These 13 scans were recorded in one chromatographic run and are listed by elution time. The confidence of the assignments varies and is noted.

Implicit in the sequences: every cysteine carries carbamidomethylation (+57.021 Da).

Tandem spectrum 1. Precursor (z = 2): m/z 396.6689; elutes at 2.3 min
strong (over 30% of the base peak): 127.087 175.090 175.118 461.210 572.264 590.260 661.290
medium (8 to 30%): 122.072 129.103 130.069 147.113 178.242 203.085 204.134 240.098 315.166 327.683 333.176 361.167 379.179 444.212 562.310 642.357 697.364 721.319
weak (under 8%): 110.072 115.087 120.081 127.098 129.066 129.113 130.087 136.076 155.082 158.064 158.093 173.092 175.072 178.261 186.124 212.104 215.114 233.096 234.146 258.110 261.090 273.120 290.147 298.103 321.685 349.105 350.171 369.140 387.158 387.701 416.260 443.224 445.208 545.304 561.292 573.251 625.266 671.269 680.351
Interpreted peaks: 175.118 y1 +R, 290.147 y2 +D, 461.210 y4 +GN, 590.260 y5 +E, 661.290 y6 +A, 203.085 b2 +MA, 158.093 y1-NH3, 273.120 y2-NH3, 387.158 y3-NH3, 175.090 a2, 240.098 internal AEG-H2O, 258.110 internal AEG, 129.113 immonium R
Possible sequences:
1. MAEGNDR (98%)

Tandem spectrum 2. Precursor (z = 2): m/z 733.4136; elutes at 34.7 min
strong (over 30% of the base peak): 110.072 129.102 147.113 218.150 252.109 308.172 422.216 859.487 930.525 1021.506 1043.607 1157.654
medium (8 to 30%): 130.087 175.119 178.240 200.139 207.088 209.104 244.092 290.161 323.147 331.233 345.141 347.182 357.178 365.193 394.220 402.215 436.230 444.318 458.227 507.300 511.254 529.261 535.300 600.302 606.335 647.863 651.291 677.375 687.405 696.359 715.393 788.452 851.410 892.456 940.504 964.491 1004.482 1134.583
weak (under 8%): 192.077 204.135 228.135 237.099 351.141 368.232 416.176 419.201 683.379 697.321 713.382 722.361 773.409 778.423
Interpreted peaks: 147.113 y1 +K, 218.150 y2 +A, 331.233 y3 +L, 444.318 y4 +L, 687.405 y6 +NE, 788.452 y7 +T, 859.487 y8 +A, 930.525 y9 +A, 1043.607 y10 +L, 1157.654 y11 +N, 647.863 y12++ +H, 683.379 y13++ +A, 308.172 b3 +VAH, 422.216 b4 +N, 535.300 b5 +L, 606.335 b6 +A, 677.375 b7 +A, 778.423 b8 +T, 892.456 b9 +N, 1021.506 b10 +E, 511.254 b10++, 1134.583 b11 +L, 129.102 y1-H2O, 130.087 y1-NH3, 200.139 y2-H2O, 290.161 b3-H2O, 1004.482 b10-NH3, 394.220 a4, 507.300 a5, 209.104 internal AH, 228.135 internal NL, 244.092 internal NE, 252.109 internal HN, 323.147 internal AHN, 345.141 internal TNE, 357.178 internal NEL, 365.193 internal HNL, 416.176 internal ATNE, 436.230 internal AHNL, 458.227 internal TNEL, 110.072 immonium H
Possible sequences:
1. VAHNLAATNELLAK at M+1 (99%)

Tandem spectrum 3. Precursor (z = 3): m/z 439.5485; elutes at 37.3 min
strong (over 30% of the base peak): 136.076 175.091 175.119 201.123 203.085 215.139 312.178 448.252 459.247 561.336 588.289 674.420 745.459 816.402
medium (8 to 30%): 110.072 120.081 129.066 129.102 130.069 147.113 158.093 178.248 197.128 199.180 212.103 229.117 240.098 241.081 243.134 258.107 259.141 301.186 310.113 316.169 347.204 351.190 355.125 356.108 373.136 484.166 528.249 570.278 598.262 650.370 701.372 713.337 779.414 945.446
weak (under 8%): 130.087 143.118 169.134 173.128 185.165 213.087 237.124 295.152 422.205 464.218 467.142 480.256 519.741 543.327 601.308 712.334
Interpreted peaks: 175.119 y1 +R, 312.178 y2 +H, 459.247 y3 +F, 588.289 y4 +E, 701.372 y5 +L, 351.190 y5++, 816.402 y6 +D, 945.446 y7 +E, 243.134 b2 +LE, 158.093 y1-NH3, 295.152 y2-NH3, 570.278 y4-H2O, 464.218 y7-H2O++, 528.249 y8-H2O++, 215.139 a2, 355.125 internal QED-H2O, 373.136 internal QED, 110.072 immonium H, 120.081 immonium F
Possible sequences:
1. LEQEDLEFHR at M+1 (99%)

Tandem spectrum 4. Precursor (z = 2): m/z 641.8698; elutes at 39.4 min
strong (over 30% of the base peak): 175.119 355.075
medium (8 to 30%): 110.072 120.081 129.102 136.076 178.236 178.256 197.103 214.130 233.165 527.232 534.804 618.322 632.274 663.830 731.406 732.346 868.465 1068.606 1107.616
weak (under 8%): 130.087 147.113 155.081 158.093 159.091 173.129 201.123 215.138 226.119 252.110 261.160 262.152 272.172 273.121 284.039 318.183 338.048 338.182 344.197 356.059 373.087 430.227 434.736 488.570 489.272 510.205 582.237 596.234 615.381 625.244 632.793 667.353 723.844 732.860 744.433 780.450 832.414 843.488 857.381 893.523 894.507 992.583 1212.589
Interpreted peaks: 175.119 y1 +R, 615.381 y5, 744.433 y6 +E, 843.488 y7 +V, 1068.606 y9 +PQ, 534.804 y9++, 214.130 b2 +GR, 667.353 b6, 780.450 b7 +I, 893.523 b8 +L, 992.583 b9 +V, 1107.616 b10 +D, 158.093 y1-NH3, 273.121 y2-NH3, 197.103 b2-NH3
Possible sequences:
1. GRPQVEILVDR at M+1 (99%)

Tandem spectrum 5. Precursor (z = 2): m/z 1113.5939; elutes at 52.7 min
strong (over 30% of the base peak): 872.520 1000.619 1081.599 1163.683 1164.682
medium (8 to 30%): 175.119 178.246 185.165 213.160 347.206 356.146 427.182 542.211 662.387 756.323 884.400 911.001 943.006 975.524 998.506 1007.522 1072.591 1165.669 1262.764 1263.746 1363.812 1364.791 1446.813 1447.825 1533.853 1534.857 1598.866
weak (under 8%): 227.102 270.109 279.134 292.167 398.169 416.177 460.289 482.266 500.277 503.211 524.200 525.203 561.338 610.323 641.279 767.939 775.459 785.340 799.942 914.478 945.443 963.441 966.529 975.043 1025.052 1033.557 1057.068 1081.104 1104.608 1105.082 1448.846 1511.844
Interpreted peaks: 175.119 y1 +R, 347.206 y3 +AT, 460.289 y4 +L, 561.338 y5 +T, 662.387 y6 +T, 775.459 y7 +I, 872.520 y8 +P, 1000.619 y9 +K, 1163.683 y10 +Y, 1262.764 y11 +V, 1363.812 y12 +T, 213.160 b2 +IV, 500.277 b5 +EGT, 963.441 b9, 975.524 b18++, 998.506 y18-NH3++, 482.266 b5-H2O, 610.323 b6-H2O, 945.443 b9-H2O, 966.529 b18-H2O++, 185.165 a2, 1081.104 parent-CH4SO++, 292.167 internal YK, 416.177 internal EGTQ, 1081.599 parent-CH4SO++ iso1, 1164.682 y10 iso1
Possible sequences:
1. IVEGTQSM(+15.99)TVYKPITTLATR at M+1 (90%)
2. IVEGTQ(+0.98)SM(+15.99)TVYKPITTLATR (5%)

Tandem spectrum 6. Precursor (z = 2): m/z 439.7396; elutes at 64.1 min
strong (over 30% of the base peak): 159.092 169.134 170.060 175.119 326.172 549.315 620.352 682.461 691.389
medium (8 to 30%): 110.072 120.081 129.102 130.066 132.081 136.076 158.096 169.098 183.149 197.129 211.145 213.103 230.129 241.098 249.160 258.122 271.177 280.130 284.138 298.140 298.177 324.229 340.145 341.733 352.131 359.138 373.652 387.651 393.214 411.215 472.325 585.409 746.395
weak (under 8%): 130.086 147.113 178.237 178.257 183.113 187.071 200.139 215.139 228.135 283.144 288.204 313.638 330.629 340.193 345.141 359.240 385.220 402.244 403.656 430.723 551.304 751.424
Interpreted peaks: 175.119 y1 +R, 288.204 y2 +I, 402.244 y3 +N, 549.315 y4 +F, 620.352 y5 +A, 691.389 y6 +A, 258.122 b2 +WA, 271.177 y2-NH3, 385.220 y3-NH3, 230.129 a2, 430.723 parent-NH3++, 120.081 immonium F, 159.092 immonium W
Possible sequences:
1. WAAFNIR at M+1 (99%)

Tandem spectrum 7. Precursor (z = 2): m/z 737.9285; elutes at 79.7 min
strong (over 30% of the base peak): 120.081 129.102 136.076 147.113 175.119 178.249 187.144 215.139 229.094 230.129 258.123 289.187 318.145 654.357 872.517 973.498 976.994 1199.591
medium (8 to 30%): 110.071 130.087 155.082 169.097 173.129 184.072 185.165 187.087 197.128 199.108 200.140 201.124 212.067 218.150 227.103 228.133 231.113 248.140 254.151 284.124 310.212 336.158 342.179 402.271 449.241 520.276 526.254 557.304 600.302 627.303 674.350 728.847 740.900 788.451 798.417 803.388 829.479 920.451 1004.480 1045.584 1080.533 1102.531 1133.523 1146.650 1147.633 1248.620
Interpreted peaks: 147.113 y1 +K, 218.150 y2 +A, 788.451 y7, 1045.584 y10 +GSI, 215.139 b2 +IT, 129.102 y1-H2O, 130.087 y1-NH3, 200.140 y2-H2O, 201.124 y2-NH3, 197.128 b2-H2O, 310.212 b3-H2O, 187.144 a2
Possible sequences:
1. ITLTGSITVQELAK at M+1 (90%)

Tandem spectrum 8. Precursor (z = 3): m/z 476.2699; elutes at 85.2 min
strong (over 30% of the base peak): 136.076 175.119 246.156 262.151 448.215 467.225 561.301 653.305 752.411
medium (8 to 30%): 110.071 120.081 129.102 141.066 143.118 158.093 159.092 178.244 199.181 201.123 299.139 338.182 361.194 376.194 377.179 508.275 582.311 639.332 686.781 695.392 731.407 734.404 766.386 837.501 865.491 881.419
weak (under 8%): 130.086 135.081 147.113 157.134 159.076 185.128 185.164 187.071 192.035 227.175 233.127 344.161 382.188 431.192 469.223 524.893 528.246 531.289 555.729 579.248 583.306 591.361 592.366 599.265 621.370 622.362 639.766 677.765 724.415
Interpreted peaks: 175.119 y1 +R, 262.151 y2 +S, 377.179 y3 +D, 448.215 y4 +A, 561.301 y5 +L, 731.407 y7 +GL, 382.188 b3 +LMH, 469.223 b4 +S, 582.311 b5 +L, 695.392 b6 +L, 752.411 b7 +G, 865.491 b8 +L, 158.093 y1-NH3, 431.192 y4-NH3, 734.404 b7-H2O, 724.415 a7, 837.501 a8, 338.182 internal HSL, 110.071 immonium H
Possible sequences:
1. LMHSLLGLLADSR at M+1 (99%)

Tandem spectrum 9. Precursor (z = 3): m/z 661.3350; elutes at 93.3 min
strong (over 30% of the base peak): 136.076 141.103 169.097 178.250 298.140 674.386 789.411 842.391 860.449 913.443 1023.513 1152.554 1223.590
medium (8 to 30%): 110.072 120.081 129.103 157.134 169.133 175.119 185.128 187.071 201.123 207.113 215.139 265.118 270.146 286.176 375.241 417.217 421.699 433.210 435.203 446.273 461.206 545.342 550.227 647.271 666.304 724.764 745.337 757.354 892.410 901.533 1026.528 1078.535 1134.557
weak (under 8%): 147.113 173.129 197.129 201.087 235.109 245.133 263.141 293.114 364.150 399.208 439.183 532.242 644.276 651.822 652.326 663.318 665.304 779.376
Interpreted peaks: 147.113 y1 +K, 745.337 y6, 842.391 y7 +P, 421.699 y7++, 757.354 b6, 913.443 b8 +VG, 1026.528 b9 +L, 129.103 y1-H2O, 110.072 immonium H, 136.076 immonium Y
Possible sequences:
1. HDLDYLVGLLPPEDQEK at M+1 (90%)

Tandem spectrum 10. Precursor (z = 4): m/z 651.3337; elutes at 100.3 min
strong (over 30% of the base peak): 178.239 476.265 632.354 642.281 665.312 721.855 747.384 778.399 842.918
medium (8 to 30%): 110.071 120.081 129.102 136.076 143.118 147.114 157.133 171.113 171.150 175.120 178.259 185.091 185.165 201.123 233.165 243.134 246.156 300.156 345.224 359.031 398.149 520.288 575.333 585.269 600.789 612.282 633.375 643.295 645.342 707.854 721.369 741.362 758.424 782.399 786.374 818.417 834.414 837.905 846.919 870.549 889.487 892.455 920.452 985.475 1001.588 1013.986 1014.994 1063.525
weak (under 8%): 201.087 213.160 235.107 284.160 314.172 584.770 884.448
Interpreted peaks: 175.120 y1 +R, 246.156 y2 +A, 345.224 y3 +V, 476.265 y4 +M, 575.333 y5 +V, 632.354 y6 +G, 747.384 y7 +D, 818.417 y8 +A, 243.134 b2 +IE, 721.369 b7, 1063.525 b10 +N(+0.98)NI, 600.789 b11++ +H, 665.312 b12++ +E, 721.855 b13++ +I, 778.399 b14++ +L, 842.918 b15++ +E, 892.455 b16++ +V, 985.475 b18++ +AD, 1013.986 b19++ +G, 143.118 internal VA-CO, 171.113 internal VA, 300.156 internal EVA, 110.071 immonium H
Possible sequences:
1. IENHAGVN(+0.98)NIHEILEVADGVMVAR at M+1 (40%)
2. IENHAGVNN(+0.98)IHEILEVADGVMVAR at M+1 (40%)
3. IEN(+0.98)HAGVNNIHEILEVADGVMVAR at M+1 (10%)

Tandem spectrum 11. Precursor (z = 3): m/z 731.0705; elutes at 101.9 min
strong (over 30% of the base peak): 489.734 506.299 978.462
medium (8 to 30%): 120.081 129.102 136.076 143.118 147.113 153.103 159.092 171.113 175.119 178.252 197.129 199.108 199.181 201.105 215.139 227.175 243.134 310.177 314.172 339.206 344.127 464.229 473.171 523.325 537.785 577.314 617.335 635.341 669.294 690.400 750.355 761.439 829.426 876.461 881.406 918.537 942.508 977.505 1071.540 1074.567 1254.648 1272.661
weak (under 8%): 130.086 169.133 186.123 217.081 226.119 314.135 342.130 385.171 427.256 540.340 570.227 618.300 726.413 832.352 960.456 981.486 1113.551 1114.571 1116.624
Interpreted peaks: 175.119 y1 +R, 464.229 y4 +TMG, 577.314 y5 +I, 690.400 y6 +L, 761.439 y7 +A, 876.461 y8 +D, 977.505 y9 +T, 1074.567 y10 +P, 537.785 y10++, 1272.661 y12 +PT, 171.113 b2 +LG, 339.206 b4 +PA, 523.325 b6 +LA, 918.537 b11, 1254.648 y12-H2O, 153.103 b2-H2O, 143.118 a2, 226.119 internal GPA, 314.135 internal PTD, 385.171 internal PTDA
Possible sequences:
1. LGPALALGGPAPTPTDALITMGR at M+1 (99%)

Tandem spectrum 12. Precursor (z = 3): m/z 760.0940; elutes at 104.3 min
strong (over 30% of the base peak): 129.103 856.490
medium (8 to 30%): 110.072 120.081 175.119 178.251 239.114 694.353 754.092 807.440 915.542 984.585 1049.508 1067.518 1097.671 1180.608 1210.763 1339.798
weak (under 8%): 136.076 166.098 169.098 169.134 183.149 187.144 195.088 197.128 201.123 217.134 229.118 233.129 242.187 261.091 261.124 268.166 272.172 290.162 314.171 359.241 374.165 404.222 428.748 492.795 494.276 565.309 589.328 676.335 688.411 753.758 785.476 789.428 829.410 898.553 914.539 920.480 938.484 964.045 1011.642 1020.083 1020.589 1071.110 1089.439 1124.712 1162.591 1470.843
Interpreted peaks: 175.119 y1 +R, 359.241 y3 +LA, 589.328 y5 +TE, 856.490 y8 +PAV, 428.748 y8++, 984.585 y9 +K, 492.795 y9++, 1097.671 y10 +I, 1210.763 y11 +I, 1339.798 y12 +E, 1470.843 y13 +M, 1020.083 y19++, 239.114 b2 +HT, 494.276 b5 +LAA, 565.309 b6 +A, 694.353 b7 +E, 807.440 b8 +L, 404.222 b8++, 938.484 b9 +M, 1067.518 b10 +E, 1180.608 b11 +I, 676.335 b7-H2O, 789.428 b8-H2O, 920.480 b9-H2O, 1049.508 b10-H2O, 1162.591 b11-H2O, 753.758 parent-H2O+++, 754.092 parent-NH3+++, 169.098 internal PA, 201.123 internal VT, 242.187 internal IK, 261.091 internal ME, 268.166 internal PAV, 314.171 internal AEL, 110.072 immonium H, 1020.589 y19++ iso1
Possible sequences:
1. HTLAAAELMEIIKPAVTELAR at M+1 (99%)

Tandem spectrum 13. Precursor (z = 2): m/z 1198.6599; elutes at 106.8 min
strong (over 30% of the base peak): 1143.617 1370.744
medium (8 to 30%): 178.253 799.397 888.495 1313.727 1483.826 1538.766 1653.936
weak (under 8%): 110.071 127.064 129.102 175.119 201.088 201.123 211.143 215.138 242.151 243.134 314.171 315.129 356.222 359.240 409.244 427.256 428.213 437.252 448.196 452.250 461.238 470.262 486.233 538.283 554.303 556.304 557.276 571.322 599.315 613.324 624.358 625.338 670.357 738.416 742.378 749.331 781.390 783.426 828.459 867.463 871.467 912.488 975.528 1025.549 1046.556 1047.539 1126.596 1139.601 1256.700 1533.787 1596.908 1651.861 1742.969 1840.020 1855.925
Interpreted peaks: 175.119 y1 +R, 437.252 y3 +VY, 888.495 y8, 975.528 y9 +S, 1046.556 y10 +A, 1143.617 y11 +P, 1256.700 y12 +I, 1313.727 y13 +G, 1370.744 y14 +G, 1483.826 y15 +L, 1596.908 y16 +L, 1653.936 y17 +G, 1840.020 y18 +W, 243.134 b2 +EL, 356.222 b3 +L, 427.256 b4 +A, 556.304 b5 +E, 742.378 b6 +W, 799.397 b7 +G, 912.488 b8 +L, 1139.601 b11 +LGG, 871.467 y8-NH3, 1126.596 y11-NH3, 409.244 b4-H2O, 538.283 b5-H2O, 781.390 b7-H2O, 215.138 a2, 201.088 internal AE, 211.143 internal IP, 314.171 internal LAE, 452.250 internal PPTGV, 486.233 internal EWGL
Possible sequences:
1. ELLAEWGLLGGIPASPPTGVVYR at M+1 (99%)

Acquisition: Source species: Moorella thermoacetica ATCC 39073. Sample details: strain: ATCC 39073. The peptides come from proteins digested with trypsin. Acquisition: HCD on Orbitrap Fusion Lumos.